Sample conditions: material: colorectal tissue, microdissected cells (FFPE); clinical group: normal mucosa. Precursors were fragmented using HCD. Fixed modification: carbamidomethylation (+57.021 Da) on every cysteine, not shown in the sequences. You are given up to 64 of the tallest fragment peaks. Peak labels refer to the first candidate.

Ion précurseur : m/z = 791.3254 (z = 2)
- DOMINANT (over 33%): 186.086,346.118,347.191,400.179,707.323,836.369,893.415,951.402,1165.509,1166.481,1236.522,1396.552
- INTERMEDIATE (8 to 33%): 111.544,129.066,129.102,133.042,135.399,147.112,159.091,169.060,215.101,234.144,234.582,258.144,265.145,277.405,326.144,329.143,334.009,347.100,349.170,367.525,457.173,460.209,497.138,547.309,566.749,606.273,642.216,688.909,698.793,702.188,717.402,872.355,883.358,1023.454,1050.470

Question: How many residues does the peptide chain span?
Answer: It contains 14 residues.

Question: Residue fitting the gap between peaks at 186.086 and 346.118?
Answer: The distance between the peaks is 160.032, which fits the residue mass of cysteine (C) with carbamidomethylation, 160.031.

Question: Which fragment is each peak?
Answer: 147.112 (y1 +K) | 347.191 (y3 +AE) | 547.309 (y5 +SL) | 707.323 (y6 +C) | 836.369 (y7 +E) | 951.402 (y8 +D) | 1050.470 (y9 +V) | 1165.509 (y10 +D) | 1236.522 (y11 +A) | 1396.552 (y12 +C) | 698.793 (y12++) | 186.086 (b2 +GQ) | 346.118 (b3 +C) | 129.102 (y1-H2O) | 258.144 (y2-H2O) | 169.060 (b2-NH3) | 215.101 (int DV) | 347.100 (int CAD) | 133.042 (C(cam) immonium)

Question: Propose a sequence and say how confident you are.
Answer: GQCADVDECSLAEK - 99%

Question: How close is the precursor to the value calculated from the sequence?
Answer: The m/z should be 791.3296 in theory, so the error is -5.3 ppm.

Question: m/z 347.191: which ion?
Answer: Ion: y3. m/z: 347.191. Corresponds to the last 3 residues (AEK), charge 1+.

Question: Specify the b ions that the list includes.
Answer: b2 and b3.

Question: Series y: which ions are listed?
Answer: y1, y3, y5, y6, y7, y8, y9, y10, y11 and y12.